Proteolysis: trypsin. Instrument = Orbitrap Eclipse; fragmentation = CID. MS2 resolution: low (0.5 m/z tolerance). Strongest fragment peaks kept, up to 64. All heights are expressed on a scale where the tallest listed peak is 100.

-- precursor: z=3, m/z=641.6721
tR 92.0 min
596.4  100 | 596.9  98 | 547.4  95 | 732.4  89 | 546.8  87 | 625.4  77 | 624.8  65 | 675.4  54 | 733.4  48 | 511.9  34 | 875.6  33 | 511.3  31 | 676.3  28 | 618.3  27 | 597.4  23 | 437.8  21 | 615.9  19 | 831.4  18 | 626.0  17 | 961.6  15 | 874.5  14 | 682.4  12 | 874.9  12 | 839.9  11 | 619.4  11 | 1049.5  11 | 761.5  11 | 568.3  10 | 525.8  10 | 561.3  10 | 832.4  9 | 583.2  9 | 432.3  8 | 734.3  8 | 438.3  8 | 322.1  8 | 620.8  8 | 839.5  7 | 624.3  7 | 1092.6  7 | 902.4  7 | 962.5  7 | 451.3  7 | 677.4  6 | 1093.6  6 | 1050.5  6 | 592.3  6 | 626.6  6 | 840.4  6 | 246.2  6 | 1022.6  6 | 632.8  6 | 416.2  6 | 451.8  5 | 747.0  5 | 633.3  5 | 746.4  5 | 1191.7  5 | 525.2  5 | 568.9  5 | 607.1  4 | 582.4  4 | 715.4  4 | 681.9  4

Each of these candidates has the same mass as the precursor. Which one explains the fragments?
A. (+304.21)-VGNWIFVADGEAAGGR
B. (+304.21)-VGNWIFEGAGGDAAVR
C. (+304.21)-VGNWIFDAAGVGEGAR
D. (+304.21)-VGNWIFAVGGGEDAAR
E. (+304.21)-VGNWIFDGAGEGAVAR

(+304.21)-VGNWIFAVGGGEDAAR, choice D.

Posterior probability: 0.99
Annotation: 246.2 y2, 416.2 y9^2, 432.3 y4, 437.8 b5^2, 451.8 y10^2, 511.3 b6^2, 525.2 y11^2, 546.8 b7^2, 547.4 a3, 561.3 y5, 596.4 b8^2, 615.9 b9-H2O^2, 618.3 y6, 619.4 y6+i, 624.8 b9^2, 675.4 y7, 676.3 y7+i, 681.9 b11^2, 732.4 y8, 733.4 y8+i, 746.4 b12^2, 761.5 b4, 831.4 y9, 832.4 y9+i, 839.5 b14^2, 874.5 b5, 874.9 b15^2, 902.4 y10, 1049.5 y11, 1050.5 y11+i, 1092.6 b7, 1191.7 b8